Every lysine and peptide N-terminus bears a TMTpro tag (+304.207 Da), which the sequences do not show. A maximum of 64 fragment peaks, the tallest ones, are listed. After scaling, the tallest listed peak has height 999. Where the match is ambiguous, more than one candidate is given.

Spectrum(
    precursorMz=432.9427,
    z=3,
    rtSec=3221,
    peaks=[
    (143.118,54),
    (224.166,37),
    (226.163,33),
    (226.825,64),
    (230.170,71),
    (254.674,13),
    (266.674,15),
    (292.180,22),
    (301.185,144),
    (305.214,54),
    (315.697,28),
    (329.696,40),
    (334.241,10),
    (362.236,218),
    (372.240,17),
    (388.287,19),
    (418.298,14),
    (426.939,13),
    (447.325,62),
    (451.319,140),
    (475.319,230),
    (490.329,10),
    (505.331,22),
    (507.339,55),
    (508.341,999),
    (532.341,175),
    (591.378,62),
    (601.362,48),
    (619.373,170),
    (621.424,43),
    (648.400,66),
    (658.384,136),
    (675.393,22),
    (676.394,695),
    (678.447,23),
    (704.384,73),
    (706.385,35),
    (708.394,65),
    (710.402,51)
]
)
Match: GIGSGLGK
Confidence: 0.99
Also possible: none
Modified residues: only the fixed ones
Formula: C45[13C]14H103N11[15N]4O16
Calculated mass: 1295.8058 Da
Intensity explained: 79%
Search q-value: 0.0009
Neutral mass: 1295.806 Da
Stretches of unproven order: none
Assignments: 226.163 y1^2; 254.674 y2^2; 305.214 intact tag; 334.241 a1; 362.236 b1; 426.939 precursor-H2O^3; 447.325 a2; 451.319 y1; 475.319 b2; 490.329 y2-H2O; 508.341 y2; 532.341 b3; 591.378 a4; 601.362 b4-H2O; 619.373 b4; 621.424 y3; 648.400 a5; 658.384 b5-H2O; 676.394 b5; 678.447 y4

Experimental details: Cleaved with trypsin. Instrument used: Orbitrap Fusion Lumos.